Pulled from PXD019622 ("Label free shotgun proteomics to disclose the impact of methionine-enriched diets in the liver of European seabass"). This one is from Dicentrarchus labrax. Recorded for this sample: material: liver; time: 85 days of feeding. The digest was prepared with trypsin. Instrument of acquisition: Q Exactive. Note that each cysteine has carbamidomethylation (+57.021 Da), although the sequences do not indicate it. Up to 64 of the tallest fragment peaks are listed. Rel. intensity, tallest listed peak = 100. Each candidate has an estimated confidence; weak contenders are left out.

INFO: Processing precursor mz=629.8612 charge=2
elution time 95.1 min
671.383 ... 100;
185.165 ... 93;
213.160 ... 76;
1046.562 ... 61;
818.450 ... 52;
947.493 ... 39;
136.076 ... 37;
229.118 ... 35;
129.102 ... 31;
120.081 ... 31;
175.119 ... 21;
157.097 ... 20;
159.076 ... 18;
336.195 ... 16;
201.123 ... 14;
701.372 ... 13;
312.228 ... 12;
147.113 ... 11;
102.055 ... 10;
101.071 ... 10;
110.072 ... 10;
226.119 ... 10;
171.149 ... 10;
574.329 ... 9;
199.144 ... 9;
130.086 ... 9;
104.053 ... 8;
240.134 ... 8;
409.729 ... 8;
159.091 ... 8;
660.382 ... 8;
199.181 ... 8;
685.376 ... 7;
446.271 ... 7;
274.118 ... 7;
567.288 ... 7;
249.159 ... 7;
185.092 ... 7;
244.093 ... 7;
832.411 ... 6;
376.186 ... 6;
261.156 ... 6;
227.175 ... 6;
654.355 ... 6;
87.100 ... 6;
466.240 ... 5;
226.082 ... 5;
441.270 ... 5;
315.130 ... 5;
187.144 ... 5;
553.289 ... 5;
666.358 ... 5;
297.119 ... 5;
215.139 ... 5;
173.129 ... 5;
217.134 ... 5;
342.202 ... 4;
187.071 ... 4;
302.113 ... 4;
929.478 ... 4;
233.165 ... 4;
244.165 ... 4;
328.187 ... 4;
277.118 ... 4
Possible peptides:
1. IVVEFPQGLTR: 0.99
Modifications: none | Molecular formula: C58H95N15O16 | Error: -0.2 ppm | Matched intensity: 68% | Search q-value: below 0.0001 | Order not shown by the fragments: I1-V2, G8-T10
Fragment assignments:
m/z 101.071: imm(Q)
m/z 102.055: imm(E)
m/z 120.081: imm(F)
m/z 171.149: internal VV-CO
m/z 175.119: y1
m/z 185.165: a2
m/z 187.144: internal LT-CO
m/z 199.144: internal VV
m/z 201.123: internal VE-CO
m/z 213.160: b2
m/z 215.139: internal LT
m/z 226.119: internal PQ
m/z 229.118: internal VE
m/z 277.118: internal EF
m/z 312.228: b3
m/z 328.187: internal VVE
m/z 336.195: y6 2+
m/z 376.186: internal VEF
m/z 409.729: y7 2+
m/z 441.270: b4
m/z 446.271: y4
m/z 574.329: y5
m/z 654.355: y6-NH3
m/z 671.383: y6
m/z 818.450: y7
m/z 929.478: y8-H2O
m/z 947.493: y8
m/z 1046.562: y9